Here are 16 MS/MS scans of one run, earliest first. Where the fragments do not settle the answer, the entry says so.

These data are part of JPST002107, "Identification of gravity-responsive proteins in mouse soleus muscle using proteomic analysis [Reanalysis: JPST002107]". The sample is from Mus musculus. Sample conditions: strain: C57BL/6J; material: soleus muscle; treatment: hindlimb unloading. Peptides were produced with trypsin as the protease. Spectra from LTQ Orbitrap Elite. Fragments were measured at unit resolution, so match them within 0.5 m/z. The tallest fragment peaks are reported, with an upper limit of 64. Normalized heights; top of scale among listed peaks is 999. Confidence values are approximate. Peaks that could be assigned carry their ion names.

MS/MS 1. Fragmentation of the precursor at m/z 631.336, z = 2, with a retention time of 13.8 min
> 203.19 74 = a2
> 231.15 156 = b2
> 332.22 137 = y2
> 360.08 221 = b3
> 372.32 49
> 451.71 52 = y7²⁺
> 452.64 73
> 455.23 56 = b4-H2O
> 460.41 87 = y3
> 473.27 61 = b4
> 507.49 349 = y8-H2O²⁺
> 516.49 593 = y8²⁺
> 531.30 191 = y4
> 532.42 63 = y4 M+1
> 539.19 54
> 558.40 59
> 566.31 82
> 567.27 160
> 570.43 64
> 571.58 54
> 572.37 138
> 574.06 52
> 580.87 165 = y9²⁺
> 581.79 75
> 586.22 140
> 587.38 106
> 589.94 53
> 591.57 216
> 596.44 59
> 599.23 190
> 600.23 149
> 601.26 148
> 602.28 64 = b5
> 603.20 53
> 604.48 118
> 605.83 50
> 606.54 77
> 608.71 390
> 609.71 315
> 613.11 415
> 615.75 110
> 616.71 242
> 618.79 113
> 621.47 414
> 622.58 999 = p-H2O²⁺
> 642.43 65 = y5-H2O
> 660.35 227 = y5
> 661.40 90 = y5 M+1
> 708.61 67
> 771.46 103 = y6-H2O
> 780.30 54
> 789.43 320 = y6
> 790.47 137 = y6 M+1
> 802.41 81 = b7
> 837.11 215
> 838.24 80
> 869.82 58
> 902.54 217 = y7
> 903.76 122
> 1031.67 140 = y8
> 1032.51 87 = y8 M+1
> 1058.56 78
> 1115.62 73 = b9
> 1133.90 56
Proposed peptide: TEELEEAKK[Carbamidomethyl]K
ID confidence: moderate, 65%
Runners-up: TEELEEAK[Carbamidomethyl]KK - very weak, 5%
The site of the modification is ambiguous.
Observed mass: 1260.657 Da

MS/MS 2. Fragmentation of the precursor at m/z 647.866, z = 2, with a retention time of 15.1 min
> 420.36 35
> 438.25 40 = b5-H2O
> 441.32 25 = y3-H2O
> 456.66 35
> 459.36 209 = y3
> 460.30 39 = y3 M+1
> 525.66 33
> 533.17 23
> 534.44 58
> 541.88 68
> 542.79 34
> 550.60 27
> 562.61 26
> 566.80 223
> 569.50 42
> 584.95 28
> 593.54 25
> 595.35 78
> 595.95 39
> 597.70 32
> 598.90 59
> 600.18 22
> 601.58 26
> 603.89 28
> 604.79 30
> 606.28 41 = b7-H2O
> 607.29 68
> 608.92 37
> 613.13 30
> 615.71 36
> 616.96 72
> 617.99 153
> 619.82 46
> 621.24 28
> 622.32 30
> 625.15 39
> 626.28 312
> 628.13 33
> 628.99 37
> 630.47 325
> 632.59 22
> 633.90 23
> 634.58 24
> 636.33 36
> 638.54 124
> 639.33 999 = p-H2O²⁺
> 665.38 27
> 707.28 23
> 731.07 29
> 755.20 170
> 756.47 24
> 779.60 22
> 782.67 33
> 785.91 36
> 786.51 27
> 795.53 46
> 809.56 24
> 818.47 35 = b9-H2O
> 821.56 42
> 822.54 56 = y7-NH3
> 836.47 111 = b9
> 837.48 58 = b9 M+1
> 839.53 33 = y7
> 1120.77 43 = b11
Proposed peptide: PLSGTPAPN[Deamidated]KRR
ID confidence: weak, 55%
Observed mass: 1293.717 Da

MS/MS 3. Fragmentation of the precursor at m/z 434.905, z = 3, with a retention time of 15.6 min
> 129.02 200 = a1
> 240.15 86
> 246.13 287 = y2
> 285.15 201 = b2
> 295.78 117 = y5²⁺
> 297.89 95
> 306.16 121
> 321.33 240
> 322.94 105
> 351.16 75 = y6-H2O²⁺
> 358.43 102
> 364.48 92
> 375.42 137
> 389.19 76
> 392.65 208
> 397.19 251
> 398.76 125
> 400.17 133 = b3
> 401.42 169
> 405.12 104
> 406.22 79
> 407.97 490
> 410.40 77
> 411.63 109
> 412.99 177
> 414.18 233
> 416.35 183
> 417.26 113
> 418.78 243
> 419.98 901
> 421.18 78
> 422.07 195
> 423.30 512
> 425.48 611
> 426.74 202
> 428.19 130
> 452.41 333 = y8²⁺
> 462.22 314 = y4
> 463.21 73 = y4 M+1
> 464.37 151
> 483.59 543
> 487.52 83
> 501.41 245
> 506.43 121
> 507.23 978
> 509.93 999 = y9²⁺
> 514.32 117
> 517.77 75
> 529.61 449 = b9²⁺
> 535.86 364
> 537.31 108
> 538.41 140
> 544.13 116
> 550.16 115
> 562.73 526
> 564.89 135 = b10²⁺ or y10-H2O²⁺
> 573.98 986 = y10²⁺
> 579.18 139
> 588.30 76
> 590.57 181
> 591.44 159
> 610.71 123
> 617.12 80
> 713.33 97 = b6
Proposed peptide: [Carbamidomethyl]-VKDALEKSEAR
ID confidence: weak, 60%
Runners-up: VK[Carbamidomethyl]DALEKSEAR - very weak, 10%
The site of the modification is ambiguous.
Observed mass: 1301.693 Da

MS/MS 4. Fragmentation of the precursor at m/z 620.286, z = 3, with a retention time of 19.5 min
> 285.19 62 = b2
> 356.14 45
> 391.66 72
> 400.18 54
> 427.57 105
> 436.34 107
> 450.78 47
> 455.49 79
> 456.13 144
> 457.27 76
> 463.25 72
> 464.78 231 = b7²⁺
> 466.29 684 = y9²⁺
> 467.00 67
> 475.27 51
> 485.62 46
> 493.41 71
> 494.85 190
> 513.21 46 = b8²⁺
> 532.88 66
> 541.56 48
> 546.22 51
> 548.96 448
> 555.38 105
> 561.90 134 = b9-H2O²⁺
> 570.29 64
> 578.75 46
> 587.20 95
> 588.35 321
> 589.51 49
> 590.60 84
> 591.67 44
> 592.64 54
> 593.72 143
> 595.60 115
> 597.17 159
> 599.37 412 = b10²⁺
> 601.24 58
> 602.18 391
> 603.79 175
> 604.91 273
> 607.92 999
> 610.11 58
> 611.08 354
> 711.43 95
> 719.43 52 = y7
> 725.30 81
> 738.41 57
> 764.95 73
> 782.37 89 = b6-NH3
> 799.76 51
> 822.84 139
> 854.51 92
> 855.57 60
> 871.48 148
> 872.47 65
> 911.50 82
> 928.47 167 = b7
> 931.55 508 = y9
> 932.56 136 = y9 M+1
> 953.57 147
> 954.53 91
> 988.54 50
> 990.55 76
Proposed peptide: QREE[Carbamidomethyl]QAEPDGTEVADK
ID confidence: very weak, 15%
Runners-up: QRE[Carbamidomethyl]EQAEPDGTEVADK - very weak, 15%; [Carbamidomethyl]-QREEQAEPDGTEVADK - very weak, 5%
The site of the modification is ambiguous.
Observed mass: 1857.836 Da

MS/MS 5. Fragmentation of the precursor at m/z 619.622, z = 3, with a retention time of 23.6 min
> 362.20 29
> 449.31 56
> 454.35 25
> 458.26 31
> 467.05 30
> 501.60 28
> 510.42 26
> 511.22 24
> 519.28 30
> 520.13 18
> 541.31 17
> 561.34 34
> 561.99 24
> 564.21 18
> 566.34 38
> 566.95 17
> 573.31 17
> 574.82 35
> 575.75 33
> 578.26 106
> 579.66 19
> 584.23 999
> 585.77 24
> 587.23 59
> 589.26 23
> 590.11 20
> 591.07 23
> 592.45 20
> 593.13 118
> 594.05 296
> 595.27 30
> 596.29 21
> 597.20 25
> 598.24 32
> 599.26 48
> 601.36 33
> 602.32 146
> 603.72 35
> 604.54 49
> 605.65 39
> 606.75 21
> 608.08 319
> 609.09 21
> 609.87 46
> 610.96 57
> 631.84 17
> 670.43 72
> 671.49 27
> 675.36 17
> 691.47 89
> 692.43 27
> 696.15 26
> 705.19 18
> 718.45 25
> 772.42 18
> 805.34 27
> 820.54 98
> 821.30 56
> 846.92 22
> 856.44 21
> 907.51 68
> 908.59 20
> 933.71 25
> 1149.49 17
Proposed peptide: none found
Observed mass: 1855.844 Da

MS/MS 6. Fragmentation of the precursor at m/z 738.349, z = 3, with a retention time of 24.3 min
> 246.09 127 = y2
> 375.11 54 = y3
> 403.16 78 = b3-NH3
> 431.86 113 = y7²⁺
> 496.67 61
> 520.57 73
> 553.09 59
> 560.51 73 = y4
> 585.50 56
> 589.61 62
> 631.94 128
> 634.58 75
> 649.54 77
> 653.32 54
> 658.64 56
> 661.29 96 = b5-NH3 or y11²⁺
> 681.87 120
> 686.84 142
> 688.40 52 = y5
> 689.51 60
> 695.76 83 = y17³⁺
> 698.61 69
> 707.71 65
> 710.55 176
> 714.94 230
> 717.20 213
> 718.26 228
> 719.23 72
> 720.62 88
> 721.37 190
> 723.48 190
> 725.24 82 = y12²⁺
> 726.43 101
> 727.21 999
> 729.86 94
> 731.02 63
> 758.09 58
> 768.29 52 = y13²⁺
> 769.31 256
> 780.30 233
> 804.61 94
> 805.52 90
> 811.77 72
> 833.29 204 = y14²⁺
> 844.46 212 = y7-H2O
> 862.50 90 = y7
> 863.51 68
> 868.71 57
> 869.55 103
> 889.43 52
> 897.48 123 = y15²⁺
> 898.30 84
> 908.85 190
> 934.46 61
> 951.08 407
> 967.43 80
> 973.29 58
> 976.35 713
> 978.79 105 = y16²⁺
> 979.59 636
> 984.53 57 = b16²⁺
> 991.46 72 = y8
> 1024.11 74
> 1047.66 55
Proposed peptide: QKYEESQSELESSQK[Carbamidomethyl]EAR
ID confidence: moderate, 65%
Runners-up: QKYEESQSELESSQKE[Carbamidomethyl]AR - very weak, 5%
The site of the modification is ambiguous.
Observed mass: 2212.025 Da

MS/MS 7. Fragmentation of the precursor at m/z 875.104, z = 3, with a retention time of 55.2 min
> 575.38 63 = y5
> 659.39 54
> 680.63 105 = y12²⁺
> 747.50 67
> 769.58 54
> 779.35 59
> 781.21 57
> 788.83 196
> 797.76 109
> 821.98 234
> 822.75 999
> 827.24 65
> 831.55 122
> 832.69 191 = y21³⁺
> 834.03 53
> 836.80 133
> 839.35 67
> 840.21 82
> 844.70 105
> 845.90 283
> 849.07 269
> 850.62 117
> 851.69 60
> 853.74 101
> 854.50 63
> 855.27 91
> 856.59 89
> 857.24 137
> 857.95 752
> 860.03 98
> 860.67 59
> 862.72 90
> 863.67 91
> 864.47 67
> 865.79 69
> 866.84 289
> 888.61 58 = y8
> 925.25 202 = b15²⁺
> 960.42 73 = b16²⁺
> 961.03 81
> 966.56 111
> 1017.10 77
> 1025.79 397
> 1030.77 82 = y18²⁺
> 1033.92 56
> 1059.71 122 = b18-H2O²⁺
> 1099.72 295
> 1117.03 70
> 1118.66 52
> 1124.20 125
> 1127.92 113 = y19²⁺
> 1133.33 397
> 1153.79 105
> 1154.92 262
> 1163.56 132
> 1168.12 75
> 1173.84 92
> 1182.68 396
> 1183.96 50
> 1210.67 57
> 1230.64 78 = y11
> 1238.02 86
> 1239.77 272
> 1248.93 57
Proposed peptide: KIQH[Carbamidomethyl]ELEEAEERADIAESQVNK
ID confidence: very weak, 10%
Runners-up: KLQH[Carbamidomethyl]ELEEAEERADIAESQVNK - very weak, 10%; K[Carbamidomethyl]IQHELEEAEERADIAESQVNK - very weak, 5%; [Carbamidomethyl]-KIQHELEEAEERADIAESQVNK - very weak, 5%
Observed mass: 2622.290 Da

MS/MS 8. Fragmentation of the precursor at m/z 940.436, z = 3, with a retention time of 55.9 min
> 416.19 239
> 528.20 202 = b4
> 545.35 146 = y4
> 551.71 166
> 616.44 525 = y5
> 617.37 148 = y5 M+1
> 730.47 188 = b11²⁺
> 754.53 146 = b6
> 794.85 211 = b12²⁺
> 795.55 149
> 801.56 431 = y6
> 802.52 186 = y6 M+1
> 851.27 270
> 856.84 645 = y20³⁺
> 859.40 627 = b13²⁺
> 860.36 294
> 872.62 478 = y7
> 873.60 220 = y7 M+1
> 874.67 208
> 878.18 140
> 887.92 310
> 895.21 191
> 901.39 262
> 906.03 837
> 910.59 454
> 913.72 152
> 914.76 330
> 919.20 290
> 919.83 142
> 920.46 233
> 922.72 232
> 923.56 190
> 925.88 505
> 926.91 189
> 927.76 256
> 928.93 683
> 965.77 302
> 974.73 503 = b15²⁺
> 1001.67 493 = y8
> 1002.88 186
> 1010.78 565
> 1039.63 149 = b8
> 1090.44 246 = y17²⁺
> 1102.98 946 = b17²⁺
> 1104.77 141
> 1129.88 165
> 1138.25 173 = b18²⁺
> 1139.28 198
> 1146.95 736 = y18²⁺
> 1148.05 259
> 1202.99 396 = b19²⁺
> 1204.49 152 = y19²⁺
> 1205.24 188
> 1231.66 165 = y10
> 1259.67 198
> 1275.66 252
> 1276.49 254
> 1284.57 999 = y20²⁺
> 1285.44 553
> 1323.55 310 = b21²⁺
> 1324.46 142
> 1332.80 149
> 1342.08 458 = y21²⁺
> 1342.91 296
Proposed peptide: HDC[Carbamidomethyl]DLLREQYEEETEAK[Carbamidomethyl]AELQR
ID confidence: moderate, 65%
Runners-up: HDC[Carbamidomethyl]DLLREQYEEETEAKAE[Carbamidomethyl]LQR - very weak, 5%
The site of the modification is ambiguous.
Observed mass: 2818.286 Da

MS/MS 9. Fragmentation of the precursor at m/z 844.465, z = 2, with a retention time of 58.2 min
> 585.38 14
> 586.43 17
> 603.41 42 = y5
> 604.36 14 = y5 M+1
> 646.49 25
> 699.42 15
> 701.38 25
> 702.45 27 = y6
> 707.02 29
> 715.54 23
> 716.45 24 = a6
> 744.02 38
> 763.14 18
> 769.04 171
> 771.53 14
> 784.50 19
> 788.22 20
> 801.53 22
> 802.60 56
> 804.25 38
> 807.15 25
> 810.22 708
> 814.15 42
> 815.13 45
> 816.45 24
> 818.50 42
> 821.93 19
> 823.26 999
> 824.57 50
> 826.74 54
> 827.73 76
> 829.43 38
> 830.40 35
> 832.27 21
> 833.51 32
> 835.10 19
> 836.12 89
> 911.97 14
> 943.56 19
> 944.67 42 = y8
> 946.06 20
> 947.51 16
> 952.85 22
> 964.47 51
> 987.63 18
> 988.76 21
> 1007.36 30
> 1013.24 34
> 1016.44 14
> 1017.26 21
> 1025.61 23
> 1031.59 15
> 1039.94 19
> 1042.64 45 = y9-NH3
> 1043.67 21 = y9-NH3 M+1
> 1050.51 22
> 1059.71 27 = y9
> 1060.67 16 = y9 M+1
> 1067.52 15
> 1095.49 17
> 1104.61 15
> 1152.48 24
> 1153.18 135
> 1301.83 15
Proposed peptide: [Carbamyl]-SKQLEDELVSLQKK
ID confidence: very weak, 25%
Runners-up: SK[Carbamyl]QLEDELVSLQKK - very weak, 10%; SKQLEDELVSLQKK[Carbamyl] - very weak, 5%
The site of the modification is ambiguous.
Observed mass: 1686.915 Da

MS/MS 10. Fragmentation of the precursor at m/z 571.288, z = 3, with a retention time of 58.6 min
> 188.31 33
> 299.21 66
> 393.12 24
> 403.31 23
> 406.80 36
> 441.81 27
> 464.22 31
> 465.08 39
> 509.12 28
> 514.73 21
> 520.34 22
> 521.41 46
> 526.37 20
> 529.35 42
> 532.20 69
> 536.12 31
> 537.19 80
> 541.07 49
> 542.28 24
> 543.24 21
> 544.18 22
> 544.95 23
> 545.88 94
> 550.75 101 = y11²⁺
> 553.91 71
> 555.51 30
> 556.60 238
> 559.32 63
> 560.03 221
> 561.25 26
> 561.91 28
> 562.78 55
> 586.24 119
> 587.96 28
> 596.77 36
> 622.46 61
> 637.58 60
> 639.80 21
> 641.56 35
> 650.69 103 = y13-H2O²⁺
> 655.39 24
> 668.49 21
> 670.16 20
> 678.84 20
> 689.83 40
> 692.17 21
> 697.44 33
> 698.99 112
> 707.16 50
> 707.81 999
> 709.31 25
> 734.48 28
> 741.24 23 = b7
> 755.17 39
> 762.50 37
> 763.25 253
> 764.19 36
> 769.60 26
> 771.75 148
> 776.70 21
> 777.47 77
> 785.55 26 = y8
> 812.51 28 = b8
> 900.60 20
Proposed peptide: GKHAAFQ[Deamidated]ADVSQGPAAR
ID confidence: weak, 40%
Observed mass: 1710.842 Da

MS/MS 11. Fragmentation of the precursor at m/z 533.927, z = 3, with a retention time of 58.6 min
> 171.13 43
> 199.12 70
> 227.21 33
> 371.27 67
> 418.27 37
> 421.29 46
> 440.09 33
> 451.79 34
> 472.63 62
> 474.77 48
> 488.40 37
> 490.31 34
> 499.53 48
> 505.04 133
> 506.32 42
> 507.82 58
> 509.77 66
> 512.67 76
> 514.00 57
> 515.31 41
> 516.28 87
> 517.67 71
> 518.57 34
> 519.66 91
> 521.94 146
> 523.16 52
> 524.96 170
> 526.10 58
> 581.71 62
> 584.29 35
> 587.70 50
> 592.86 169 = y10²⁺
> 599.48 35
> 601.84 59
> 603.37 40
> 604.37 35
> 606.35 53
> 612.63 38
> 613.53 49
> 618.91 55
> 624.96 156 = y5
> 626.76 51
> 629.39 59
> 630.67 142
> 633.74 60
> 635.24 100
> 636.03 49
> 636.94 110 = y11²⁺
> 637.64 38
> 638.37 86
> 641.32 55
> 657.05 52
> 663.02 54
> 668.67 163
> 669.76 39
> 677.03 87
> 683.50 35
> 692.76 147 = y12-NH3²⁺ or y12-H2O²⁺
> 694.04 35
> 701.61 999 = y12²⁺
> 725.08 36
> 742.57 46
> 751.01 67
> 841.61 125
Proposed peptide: VVESMQSTLDAEIR + a sodium ion in place of a proton (+21.982 Da) (site open)
ID confidence: very weak, 35%
Observed mass: 1598.759 Da

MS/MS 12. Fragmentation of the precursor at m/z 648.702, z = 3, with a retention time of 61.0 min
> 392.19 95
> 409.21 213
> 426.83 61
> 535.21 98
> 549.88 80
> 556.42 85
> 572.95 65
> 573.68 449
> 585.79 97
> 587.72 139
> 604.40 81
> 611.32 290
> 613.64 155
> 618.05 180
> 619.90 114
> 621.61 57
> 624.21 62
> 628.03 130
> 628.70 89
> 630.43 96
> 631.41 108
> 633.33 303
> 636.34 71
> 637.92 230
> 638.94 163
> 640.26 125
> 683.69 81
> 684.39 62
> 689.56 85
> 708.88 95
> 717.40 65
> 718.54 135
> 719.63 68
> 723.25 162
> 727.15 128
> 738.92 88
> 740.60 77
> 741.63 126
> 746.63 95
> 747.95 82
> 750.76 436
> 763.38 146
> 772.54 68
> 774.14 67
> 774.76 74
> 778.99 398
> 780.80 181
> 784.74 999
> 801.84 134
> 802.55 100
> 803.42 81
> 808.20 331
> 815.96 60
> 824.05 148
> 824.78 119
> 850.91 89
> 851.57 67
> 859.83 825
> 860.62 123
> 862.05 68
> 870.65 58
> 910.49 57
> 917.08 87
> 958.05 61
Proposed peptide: not identified
Observed mass: 1943.084 Da

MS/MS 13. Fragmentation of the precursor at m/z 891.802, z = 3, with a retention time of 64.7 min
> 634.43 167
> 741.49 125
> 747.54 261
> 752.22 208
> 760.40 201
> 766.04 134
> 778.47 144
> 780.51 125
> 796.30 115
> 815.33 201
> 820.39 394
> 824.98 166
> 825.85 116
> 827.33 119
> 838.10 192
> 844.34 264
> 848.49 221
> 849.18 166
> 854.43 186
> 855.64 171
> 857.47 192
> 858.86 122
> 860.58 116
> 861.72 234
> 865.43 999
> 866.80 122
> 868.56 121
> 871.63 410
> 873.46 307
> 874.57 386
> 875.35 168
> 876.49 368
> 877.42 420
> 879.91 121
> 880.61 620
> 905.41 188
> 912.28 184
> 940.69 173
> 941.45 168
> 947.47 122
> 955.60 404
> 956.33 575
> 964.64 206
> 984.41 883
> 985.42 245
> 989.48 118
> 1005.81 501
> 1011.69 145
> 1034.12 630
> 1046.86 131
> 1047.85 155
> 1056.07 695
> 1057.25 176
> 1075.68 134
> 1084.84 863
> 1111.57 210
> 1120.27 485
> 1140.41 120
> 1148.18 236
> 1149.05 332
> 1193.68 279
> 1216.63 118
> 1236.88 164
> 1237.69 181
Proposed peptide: not identified
Observed mass: 2672.384 Da

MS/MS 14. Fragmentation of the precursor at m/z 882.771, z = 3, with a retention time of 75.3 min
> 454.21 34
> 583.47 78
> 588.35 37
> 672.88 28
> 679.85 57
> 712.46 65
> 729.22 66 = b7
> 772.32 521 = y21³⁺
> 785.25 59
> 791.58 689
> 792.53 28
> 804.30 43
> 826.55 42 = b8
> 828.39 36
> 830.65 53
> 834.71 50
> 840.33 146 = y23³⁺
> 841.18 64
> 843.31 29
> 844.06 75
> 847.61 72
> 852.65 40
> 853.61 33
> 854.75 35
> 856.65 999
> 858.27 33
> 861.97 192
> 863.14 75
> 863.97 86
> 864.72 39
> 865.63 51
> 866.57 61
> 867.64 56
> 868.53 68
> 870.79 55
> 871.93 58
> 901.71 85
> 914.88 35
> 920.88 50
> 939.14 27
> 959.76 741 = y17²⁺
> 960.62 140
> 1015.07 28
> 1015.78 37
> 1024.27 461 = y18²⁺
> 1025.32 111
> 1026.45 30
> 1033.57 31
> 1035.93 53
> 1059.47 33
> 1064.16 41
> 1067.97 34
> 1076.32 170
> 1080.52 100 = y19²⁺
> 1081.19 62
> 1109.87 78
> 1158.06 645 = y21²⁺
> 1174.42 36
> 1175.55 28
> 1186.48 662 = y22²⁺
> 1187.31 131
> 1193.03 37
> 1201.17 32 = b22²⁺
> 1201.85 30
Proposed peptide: [Carbamidomethyl]-AFGPGLEPTGC[Carbamidomethyl]IVDRPAEFTIDAR
ID confidence: very weak, 25%
Observed mass: 2645.291 Da

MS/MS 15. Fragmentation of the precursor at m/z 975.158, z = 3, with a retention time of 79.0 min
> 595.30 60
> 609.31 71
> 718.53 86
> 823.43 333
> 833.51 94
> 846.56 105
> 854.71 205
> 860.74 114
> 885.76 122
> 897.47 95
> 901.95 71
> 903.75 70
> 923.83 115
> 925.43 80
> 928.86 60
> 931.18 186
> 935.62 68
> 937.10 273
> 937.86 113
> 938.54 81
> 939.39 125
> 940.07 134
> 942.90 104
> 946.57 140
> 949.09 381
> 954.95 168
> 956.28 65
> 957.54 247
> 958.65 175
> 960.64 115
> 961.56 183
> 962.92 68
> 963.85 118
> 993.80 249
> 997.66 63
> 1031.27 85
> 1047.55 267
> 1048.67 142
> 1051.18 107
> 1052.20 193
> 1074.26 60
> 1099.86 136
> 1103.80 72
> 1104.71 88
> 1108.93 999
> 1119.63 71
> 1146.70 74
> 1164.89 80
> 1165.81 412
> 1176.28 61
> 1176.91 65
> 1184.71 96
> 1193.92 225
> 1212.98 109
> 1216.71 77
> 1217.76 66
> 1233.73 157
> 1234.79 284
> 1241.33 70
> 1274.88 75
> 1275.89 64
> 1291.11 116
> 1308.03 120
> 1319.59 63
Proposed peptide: none found
Observed mass: 2922.452 Da

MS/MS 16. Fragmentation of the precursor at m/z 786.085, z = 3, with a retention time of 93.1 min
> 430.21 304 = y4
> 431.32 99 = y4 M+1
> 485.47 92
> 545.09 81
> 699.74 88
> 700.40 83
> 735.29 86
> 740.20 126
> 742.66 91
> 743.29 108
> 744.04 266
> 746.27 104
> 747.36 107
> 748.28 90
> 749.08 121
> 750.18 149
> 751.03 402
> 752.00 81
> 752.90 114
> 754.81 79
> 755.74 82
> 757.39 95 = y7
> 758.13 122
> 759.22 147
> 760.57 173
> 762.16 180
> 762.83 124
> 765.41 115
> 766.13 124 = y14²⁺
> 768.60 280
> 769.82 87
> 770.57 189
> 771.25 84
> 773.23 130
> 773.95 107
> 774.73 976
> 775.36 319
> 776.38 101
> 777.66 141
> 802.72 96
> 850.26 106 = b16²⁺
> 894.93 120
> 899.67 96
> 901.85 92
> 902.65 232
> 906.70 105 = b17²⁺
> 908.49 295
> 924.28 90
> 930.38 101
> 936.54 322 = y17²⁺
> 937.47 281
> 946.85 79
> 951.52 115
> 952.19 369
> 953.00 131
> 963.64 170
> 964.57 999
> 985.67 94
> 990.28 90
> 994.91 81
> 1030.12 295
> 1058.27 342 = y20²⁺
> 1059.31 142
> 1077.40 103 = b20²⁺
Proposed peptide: LKGADPEDVITGAFK[Carbamidomethyl]VLDPEGK
ID confidence: very weak, 30%
Observed mass: 2355.233 Da